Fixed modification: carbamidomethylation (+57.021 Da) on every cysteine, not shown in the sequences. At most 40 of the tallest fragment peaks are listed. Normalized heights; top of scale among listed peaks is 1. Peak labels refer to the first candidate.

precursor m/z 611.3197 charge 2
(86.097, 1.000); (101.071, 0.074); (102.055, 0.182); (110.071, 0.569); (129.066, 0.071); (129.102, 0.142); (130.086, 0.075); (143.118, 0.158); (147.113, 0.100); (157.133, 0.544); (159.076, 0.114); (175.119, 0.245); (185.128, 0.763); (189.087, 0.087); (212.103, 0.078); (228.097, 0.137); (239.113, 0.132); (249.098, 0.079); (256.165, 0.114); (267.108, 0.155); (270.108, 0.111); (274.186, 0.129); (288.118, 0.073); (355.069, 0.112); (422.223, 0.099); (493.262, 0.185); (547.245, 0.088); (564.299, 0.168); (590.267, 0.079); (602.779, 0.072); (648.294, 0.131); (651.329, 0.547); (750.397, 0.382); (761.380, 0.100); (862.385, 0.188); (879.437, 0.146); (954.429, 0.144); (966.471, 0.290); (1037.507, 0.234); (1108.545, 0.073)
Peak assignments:
147.113	y_1 +K
422.223	y_4 +SST
493.262	y_5 +A
564.299	y_6 +A
651.329	y_7 +S
750.397	y_8 +V
879.437	y_9 +E
966.471	y_10 +S
1037.507	y_11 +A
1108.545	y_12 +A
185.128	b_2 +LA
256.165	b_3 +A
129.102	y_1-18
130.086	y_1-17
157.133	a_2
159.076	internal AS
189.087	internal ST
270.108	internal ASE-18
288.118	internal ASE
86.097	imm(L/I)
102.055	imm(E)
Peptide call: LAASEVSAASSTK [confident]
Chemical formula: C50H88N14O21
Monoisotopic mass: 1220.6248 Da
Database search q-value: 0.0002
Protein: Echinoderm microtubule-associated protein-like 4 (LOC115597163, A0A671XXX1)
Protein's organism: Sparus aurata
Residues the ladder does not order: S10-T12

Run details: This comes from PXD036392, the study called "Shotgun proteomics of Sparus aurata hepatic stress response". The sample material stems from Sparus aurata. Conditions of this sample: material: liver; trial: hypoxia; time: 48 h. Proteolytic enzyme: trypsin. Acquired on Q Exactive.